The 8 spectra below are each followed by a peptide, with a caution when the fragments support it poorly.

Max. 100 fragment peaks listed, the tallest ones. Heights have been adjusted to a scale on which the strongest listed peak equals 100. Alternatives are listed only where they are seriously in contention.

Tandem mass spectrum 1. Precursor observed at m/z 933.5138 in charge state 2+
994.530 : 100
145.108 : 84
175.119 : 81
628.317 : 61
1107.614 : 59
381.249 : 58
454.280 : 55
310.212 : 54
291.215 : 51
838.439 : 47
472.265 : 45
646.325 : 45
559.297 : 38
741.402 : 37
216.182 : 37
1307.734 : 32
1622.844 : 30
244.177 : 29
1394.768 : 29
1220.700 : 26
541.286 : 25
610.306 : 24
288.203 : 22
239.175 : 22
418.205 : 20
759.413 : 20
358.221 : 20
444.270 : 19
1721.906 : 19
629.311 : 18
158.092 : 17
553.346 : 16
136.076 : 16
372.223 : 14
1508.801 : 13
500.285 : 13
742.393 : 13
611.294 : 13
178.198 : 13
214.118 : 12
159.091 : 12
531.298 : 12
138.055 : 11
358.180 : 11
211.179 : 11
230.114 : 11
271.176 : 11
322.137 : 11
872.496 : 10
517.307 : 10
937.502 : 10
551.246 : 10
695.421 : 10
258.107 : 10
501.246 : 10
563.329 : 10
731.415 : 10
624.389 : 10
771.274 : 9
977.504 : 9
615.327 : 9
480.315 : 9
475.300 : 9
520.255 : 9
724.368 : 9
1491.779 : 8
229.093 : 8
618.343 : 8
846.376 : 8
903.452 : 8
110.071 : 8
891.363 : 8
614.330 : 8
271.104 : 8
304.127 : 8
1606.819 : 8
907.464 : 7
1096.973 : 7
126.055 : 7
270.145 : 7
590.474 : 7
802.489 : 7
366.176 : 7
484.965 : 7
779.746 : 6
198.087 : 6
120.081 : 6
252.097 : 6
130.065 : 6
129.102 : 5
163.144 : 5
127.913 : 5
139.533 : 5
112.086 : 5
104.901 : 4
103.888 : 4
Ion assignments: y9 994.530; whole tag 145.108; y1 175.119; b5-18 628.317; y10 1107.614; y7 838.439; b3 472.265; b5 646.325; b4 559.297; b6-18 741.402; a1 216.182; y12 1307.734; y15 1622.844; b1 244.177; y13 1394.768; y11 1220.700; b4-18 541.286; y2 288.203; b6 759.413; b2 358.221; a3 444.270; b5-17 629.311; y1-17 158.092; Y immonium 136.076; y3-17 372.223; y14 1508.801; y4-17 500.285; b6-17 742.393; GVG internal 214.118; a4 531.298; TQ internal 230.114; y2-17 271.176; GYT internal 322.137; b7 872.496; y4 517.307; y8 937.502; a6 731.415; y9-17 977.504; y14-17 1491.779; NN internal 229.093; GYT-18 internal 304.127; R-17 immonium 112.086
Best hit: (+144.10)-VNNSSLIGVGYTQTLR
Confidence: 99%
Next best: -
Mods: an iTRAQ 4-plex tag on the N-terminus; Precursor mass error: +0.1 ppm; Share of listed intensity explained: 62%

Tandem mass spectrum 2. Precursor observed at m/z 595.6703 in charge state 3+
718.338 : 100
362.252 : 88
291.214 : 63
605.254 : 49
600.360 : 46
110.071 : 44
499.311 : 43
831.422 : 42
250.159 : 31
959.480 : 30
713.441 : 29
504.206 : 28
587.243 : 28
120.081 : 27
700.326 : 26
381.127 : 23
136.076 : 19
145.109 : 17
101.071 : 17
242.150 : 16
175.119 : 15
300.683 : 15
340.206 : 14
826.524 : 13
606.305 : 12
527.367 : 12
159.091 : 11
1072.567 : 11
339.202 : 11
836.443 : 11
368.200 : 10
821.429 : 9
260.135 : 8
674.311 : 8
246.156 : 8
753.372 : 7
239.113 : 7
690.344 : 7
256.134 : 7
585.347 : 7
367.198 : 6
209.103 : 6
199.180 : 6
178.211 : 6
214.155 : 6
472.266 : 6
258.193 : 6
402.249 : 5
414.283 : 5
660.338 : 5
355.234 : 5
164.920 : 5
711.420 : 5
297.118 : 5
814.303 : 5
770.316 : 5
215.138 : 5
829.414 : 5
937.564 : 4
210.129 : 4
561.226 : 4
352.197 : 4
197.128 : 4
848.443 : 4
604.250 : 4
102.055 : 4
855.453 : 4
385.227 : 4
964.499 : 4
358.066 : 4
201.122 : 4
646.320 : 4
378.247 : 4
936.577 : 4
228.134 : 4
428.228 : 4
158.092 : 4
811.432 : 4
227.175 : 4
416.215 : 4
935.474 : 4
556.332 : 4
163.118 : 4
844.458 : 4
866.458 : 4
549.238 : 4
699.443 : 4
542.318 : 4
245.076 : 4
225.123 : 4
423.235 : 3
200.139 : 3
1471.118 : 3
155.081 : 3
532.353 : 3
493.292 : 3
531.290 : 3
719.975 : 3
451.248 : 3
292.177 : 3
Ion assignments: b5 718.338; y2 362.252; y1 291.214; b4 605.254; y4 600.360; H immonium 110.071; y3 499.311; b6 831.422; y3^2 250.159; b7 959.480; y5 713.441; b3 504.206; b4-18 587.243; b5-18 700.326; whole tag 145.109; Q immonium 101.071; IQ internal 242.150; y4^2 300.683; y6 826.524; b8 1072.567; b1 260.135; TH internal 239.113; a5 690.344; HA internal 209.103; LI-28 internal 199.180; IQ-28 internal 214.155; LIQ internal 355.234; TL internal 215.138; y7-17 937.564; LTH internal 352.197; TL-18 internal 197.128; E immonium 102.055; y7-18 936.577; LI internal 227.175; ED internal 245.076; LTHA internal 423.235
Best hit: (+144.10)-DEDTLIQLLTHAK(+144.10)
Confidence: 99%
Next best: -
Mods: an iTRAQ 4-plex tag on the N-terminus and an iTRAQ 4-plex tag on K13; Precursor mass error: -1.8 ppm; Share of listed intensity explained: 67%

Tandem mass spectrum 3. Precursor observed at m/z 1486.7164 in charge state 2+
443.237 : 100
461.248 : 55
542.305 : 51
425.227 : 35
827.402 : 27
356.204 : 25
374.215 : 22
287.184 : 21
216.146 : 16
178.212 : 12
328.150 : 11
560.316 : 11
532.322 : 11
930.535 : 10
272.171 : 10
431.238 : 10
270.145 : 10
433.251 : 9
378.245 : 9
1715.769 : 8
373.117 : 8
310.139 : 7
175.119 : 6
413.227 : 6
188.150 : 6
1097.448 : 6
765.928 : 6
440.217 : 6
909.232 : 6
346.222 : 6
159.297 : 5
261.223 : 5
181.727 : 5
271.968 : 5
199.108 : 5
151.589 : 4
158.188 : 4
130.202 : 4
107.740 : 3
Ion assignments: b4-18 443.237; b4 461.248; b5-18 542.305; y6 827.402; b3-18 356.204; b3 374.215; b2 287.184; b1 216.146; PET internal 328.150; b5 560.316; a5 532.322; y2 272.171; PTA internal 270.145; a4 433.251; y15 1715.769; PET-18 internal 310.139; y1 175.119; a1 188.150; a3 346.222; TP internal 199.108
Best hit: (+144.10)-AASSVPETPTAVPAASSSSWDTYYQPR picked at isotope +2
Confidence: 90%
Next best: -
Mods: an iTRAQ 4-plex tag on the N-terminus; Share of listed intensity explained: 73%

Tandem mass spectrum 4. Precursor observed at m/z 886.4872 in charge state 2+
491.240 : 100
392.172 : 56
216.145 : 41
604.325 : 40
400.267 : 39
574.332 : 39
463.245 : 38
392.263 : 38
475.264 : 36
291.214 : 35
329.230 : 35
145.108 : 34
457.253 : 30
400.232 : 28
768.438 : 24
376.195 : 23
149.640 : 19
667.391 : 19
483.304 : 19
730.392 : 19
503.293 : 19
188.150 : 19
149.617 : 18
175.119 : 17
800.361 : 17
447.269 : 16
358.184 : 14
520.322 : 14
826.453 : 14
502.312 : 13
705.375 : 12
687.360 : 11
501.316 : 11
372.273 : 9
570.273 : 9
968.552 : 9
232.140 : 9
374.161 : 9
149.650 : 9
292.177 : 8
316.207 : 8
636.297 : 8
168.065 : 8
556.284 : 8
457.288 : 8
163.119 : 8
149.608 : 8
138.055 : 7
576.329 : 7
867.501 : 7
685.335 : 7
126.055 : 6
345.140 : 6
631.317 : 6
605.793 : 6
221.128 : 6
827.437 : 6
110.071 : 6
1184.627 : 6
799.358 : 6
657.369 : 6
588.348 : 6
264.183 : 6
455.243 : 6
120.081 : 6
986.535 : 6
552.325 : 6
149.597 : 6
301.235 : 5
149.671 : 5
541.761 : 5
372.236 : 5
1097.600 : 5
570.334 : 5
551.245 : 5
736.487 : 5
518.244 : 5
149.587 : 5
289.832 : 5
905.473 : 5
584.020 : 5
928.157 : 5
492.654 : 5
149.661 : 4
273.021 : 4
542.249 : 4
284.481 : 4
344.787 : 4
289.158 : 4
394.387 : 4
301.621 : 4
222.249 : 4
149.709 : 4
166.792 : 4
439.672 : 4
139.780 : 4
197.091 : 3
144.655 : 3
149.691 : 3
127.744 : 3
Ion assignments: b1 216.145; b3 400.267; y2 392.263; y1 291.214; b2 329.230; whole tag 145.108; y5 768.438; y4 667.391; b4-18 483.304; y3-17 503.293; a1 188.150; y3 520.322; y3-18 502.312; b4 501.316; a3 372.273; y7 968.552; y6 867.501; y9 1184.627; b6-18 657.369; b5 588.348; F immonium 120.081; b9-18 986.535; a2 301.235; y8 1097.600; b5-18 570.334; b8 905.473
Best hit: (+144.10)-ALATSSETVTFQTK(+144.10)
Confidence: 99%
Next best: -
Mods: an iTRAQ 4-plex tag on the N-terminus and an iTRAQ 4-plex tag on K14; Precursor mass error: -0.5 ppm; Share of listed intensity explained: 33%

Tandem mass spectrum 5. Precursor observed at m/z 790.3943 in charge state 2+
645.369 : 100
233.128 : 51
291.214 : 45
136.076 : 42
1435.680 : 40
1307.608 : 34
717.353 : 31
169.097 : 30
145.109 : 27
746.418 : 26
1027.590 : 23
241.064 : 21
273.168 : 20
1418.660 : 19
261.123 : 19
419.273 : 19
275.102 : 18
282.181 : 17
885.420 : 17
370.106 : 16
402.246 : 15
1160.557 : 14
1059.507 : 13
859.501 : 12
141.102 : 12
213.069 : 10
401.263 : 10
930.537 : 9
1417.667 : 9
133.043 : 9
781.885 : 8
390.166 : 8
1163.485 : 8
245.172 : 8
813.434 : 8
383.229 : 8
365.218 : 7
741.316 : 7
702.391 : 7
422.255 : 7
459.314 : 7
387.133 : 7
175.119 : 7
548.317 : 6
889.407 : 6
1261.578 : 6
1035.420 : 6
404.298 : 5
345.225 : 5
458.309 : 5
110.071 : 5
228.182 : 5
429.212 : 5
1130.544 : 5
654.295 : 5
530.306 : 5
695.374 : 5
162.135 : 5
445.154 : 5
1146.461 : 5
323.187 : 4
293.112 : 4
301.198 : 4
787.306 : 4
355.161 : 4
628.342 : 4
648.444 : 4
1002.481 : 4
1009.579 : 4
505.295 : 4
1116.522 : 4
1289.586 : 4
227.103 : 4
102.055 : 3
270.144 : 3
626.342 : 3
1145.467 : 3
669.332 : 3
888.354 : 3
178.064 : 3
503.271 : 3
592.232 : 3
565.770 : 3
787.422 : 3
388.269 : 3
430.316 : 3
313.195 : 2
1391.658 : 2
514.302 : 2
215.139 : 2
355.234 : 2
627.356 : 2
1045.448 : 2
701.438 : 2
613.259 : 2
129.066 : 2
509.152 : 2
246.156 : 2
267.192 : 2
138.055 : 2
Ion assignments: y1 291.214; y10 1307.608; whole tag 145.109; b1 273.168; b7 885.420; y9 1160.557; y8 1059.507; C(cam) immonium 133.043; precursor-17^2 781.885; a1 245.172; y2 422.255; y6 889.407; a10 1261.578; y4 695.374; y7 1002.481; b10 1289.586; b3-18 503.271; b8 1045.448
Best hit: (+144.10)-QFTGLGDC(+57.02)IMK(+144.10) with a sodium ion in place of a proton (+21.982 Da) (unlocalised)
Confidence: 90%
Next best: -

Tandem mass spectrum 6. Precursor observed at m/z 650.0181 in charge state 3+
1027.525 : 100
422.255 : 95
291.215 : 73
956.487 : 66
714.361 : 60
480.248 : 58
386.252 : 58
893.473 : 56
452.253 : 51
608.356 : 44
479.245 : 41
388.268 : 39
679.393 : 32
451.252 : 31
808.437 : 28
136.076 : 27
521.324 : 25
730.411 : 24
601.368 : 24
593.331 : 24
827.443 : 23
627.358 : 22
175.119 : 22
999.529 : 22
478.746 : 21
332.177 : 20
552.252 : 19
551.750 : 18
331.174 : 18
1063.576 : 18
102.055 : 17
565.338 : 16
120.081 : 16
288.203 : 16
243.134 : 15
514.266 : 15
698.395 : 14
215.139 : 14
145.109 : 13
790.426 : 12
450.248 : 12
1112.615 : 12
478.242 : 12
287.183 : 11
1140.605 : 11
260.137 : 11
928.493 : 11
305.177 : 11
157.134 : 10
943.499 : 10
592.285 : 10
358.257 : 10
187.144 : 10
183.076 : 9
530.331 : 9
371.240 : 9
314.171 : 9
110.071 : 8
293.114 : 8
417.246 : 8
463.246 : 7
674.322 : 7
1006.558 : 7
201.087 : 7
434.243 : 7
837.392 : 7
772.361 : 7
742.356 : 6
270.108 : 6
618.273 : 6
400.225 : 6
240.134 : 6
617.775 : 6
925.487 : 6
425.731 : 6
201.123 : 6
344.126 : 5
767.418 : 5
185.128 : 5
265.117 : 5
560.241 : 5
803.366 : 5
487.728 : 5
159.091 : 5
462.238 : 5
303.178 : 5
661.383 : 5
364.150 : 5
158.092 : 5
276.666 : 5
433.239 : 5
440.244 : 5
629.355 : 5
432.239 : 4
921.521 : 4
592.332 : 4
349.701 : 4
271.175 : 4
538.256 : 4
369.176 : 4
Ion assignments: b9 1027.525; y2 422.255; y1 291.215; b8 956.487; b6 714.361; y4 608.356; y5 679.393; y6 808.437; y3 521.324; b7 827.443; a9 999.529; b8^2 478.746; E immonium 102.055; IE internal 243.134; b9^2 514.266; b2 215.139; whole tag 145.109; y6-18 790.426; a10 1112.615; b10 1140.605; a8 928.493; AI-28 internal 157.134; a2 187.144; EA-18 internal 183.076; b3 371.240; IEA internal 314.171; EA internal 201.087; PMD internal 344.126; AI internal 185.128; y5-18 661.383; y7 921.521
Best hit: TIRPMDIEAIEASVMK(+144.10)
Confidence: 99%
Next best: -
Mods: an iTRAQ 4-plex tag on K16; Precursor mass error: +1.7 ppm; Share of listed intensity explained: 45%

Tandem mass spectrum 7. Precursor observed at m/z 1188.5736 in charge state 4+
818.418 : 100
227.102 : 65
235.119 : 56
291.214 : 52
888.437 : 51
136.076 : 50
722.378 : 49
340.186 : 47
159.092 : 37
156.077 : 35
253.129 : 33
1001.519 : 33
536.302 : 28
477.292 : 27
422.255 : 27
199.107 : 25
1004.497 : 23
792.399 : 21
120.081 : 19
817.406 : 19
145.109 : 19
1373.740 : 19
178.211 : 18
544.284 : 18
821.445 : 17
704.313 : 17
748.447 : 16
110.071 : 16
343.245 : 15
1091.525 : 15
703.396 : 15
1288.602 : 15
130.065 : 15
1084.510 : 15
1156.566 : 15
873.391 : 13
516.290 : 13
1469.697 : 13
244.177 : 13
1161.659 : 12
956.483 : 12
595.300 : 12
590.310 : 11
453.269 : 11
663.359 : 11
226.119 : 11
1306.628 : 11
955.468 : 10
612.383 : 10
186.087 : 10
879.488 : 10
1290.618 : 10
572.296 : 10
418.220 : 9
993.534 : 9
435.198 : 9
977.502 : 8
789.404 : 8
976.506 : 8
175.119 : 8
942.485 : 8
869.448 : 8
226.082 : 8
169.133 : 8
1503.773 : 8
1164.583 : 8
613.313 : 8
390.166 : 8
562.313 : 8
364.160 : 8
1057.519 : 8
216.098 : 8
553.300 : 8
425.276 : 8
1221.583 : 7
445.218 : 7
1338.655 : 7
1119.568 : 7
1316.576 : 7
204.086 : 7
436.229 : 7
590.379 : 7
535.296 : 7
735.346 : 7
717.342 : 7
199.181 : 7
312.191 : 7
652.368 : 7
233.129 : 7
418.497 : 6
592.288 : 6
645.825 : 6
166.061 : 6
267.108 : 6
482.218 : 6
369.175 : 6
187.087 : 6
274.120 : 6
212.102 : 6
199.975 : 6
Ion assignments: b6 818.418; y1 291.214; Y immonium 136.076; y4 722.378; PEL internal 340.186; W immonium 159.092; y3 536.302; y2 422.255; b7 1004.497; whole tag 145.109; y11 1373.740; y5 821.445; H immonium 110.071; b2 343.245; b8 1091.525; b5 703.396; b10-18 1288.602; b11 1469.697; b1 244.177; y9 1161.659; b4 590.310; PELL internal 453.269; b10 1306.628; b4-18 572.296; EAPH internal 435.198; a7 M+1 977.502; a7 976.506; YPE internal 390.166; a4 562.313; PHE internal 364.160; PDGVAL internal 553.300; PDGV internal 369.175
Best hit: (+144.10)-VVSC(+57.02)LDWSSQYPELLVASYN(+0.98)NNEEAPHEPDGVALVWNMK(+144.10) picked at isotope +1
Confidence: 25%
Next best: (+144.10)-VVSC(+57.02)LDWSSQYPELLVASYNNN(+0.98)EEAPHEPDGVALVWNMK(+144.10) picked at isotope +1, 25%; (+144.10)-VVSC(+57.02)LDWSSQYPELLVASYNN(+0.98)NEEAPHEPDGVALVWNMK(+144.10) picked at isotope +1, 25%; (+144.10)-VVSC(+57.02)LDWSSQYPELLVASYNNNEEAPHEPDGVALVWNMK(+144.10) picked at isotope +2, 20%
Deamidation and a 13C precursor both add about 1 Da.

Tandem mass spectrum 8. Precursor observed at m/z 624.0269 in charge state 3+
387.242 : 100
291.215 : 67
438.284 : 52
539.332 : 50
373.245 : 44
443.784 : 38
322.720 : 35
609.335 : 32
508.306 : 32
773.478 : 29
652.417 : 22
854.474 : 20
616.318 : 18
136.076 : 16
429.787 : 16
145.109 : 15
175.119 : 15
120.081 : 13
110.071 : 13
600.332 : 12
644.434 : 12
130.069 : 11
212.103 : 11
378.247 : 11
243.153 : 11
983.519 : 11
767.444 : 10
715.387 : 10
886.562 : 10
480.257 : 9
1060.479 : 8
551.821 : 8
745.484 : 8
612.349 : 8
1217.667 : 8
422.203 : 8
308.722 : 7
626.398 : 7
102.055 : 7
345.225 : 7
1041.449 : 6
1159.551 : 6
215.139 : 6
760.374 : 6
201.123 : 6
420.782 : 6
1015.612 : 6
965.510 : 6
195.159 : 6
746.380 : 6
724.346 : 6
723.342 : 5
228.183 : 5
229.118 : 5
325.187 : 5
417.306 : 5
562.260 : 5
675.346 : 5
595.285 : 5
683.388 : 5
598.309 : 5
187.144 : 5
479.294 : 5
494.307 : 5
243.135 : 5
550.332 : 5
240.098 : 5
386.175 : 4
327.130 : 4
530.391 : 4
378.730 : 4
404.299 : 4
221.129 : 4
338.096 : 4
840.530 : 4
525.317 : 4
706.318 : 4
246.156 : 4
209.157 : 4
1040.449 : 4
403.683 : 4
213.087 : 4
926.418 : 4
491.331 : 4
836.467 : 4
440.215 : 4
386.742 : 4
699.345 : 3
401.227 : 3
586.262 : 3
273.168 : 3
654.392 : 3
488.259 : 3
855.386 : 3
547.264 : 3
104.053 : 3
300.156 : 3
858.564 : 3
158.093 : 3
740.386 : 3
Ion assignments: b4^2 387.242; y1 291.215; y2 438.284; y3 539.332; b5^2 443.784; b3^2 322.720; b8^2 609.335; b6^2 508.306; b4 773.478; y4 652.417; y6 854.474; whole tag 145.109; F immonium 120.081; b8-18^2 600.332; b3 644.434; y7 983.519; y5 767.444; b5 886.562; b7^2 551.821; a4 745.484; b8 1217.667; E immonium 102.055; LT internal 215.139; DL-28 internal 201.123; b6 1015.612; y7-18 965.510; DL internal 229.118; b1 417.306; LT-28 internal 187.144; EL internal 243.135; b2 530.391; b4-17^2 378.730; b1^2 209.157; y6-18 836.467; a5 858.564
Best hit: (+144.10)-K(+144.10)LNELESDLTFK(+144.10) picked at isotope +1
Confidence: 99%
Next best: -
Mods: an iTRAQ 4-plex tag on the N-terminus, an iTRAQ 4-plex tag on K1 and an iTRAQ 4-plex tag on K12; Share of listed intensity explained: 60%

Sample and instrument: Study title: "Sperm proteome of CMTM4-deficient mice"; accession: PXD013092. Sample: Mus musculus. Sample details: material: sperm; itraq mix: Cmtm4 knockout and wild type. The digesting enzyme was trypsin. The mass spectrometer used for acquisition was Q Exactive.